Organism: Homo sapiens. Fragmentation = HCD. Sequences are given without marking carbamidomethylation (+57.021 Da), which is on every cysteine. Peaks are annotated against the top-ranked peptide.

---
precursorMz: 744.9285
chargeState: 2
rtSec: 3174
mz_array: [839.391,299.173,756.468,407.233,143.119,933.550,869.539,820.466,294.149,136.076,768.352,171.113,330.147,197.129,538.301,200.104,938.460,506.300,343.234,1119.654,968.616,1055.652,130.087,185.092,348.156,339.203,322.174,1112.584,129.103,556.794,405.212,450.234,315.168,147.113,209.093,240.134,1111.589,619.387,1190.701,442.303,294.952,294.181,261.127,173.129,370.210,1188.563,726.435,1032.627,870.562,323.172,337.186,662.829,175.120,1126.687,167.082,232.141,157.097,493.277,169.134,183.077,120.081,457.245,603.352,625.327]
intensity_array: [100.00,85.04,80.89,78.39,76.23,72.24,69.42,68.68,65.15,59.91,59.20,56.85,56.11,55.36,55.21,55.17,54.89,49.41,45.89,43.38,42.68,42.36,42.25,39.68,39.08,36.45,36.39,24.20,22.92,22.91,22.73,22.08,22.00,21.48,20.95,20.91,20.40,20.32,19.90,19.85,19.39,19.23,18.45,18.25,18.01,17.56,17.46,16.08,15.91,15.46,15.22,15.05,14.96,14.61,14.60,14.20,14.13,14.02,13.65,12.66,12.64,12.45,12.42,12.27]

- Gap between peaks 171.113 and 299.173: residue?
  It works out to 128.060, which fits glutamine (Q) (residue mass 128.059).

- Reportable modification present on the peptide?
  Yes. Modification entry: oxidation on M13.

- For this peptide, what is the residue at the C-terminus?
  Lysine, symbol K.

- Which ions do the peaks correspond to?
  m/z 129.10: y(1)-H2O+
m/z 130.09: y(1)-NH3+
m/z 143.12: a(2)+
m/z 147.11: y(1)+
m/z 171.11: b(2)+
m/z 294.15: y(2)+
m/z 299.17: b(3)+
m/z 315.17: internal ISN
m/z 343.23: y(3)-CH4SO+
m/z 370.21: b(4)+
m/z 407.23: y(3)+
m/z 442.30: y(4)-CH4SO+
m/z 457.25: b(5)+
m/z 506.30: y(4)+
m/z 538.30: b(6)-H2O+
m/z 619.39: y(5)+
m/z 756.47: y(7)-CH4SO+
m/z 820.47: y(7)+
m/z 933.55: y(8)+
m/z 968.62: y(9)-CH4SO+
m/z 1032.63: y(9)+
m/z 1055.65: y(10)-CH4SO+
m/z 1119.65: y(10)+
m/z 1126.69: y(11)-CH4SO+
m/z 1190.70: y(11)+

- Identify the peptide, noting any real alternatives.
  GLQASVISNIVLM[Oxidation]K
Assignment confidence: 99%